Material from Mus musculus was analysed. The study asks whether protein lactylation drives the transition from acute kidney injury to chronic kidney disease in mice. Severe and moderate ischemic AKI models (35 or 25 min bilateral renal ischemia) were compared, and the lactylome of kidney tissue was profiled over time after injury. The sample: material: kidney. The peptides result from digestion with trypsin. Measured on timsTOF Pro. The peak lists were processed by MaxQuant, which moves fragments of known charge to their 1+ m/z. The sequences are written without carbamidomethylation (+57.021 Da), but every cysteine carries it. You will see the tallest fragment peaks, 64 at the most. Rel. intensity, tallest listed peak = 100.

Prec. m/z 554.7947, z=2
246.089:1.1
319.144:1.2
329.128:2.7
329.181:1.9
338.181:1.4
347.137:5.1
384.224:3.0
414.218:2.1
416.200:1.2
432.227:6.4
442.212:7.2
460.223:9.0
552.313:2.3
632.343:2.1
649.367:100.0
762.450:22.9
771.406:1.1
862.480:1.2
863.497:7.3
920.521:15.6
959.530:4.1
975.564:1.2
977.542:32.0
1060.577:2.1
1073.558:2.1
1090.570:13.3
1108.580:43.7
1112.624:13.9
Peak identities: 649.367 y4, 1108.580 precursor, 977.542 y8, 762.450 y5, 920.521 y7, 460.223 b5, 863.497 y6, 442.212 b5-H2O, 432.227 a5, 347.137 b4, 959.530 y8-H2O, 329.128 b4-H2O, 552.313 y3, 632.343 y4-NH3, 329.181 int(GGTL), 338.181 y2, 319.144 a4, 246.089 b3, 771.406 b7
First choice: MGGTLPK[+86.0368]YR (fairly confident)
Mods: hydroxyisobutyrylation on K7
Chemical formula: C49H81N13O14S
Calculated mass: 1107.5747 Da
Intensity explained: 87%
Bonds covered: 7 of 8
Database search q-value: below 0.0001
Taxon: Mus musculus
Observed mass: 1107.575 Da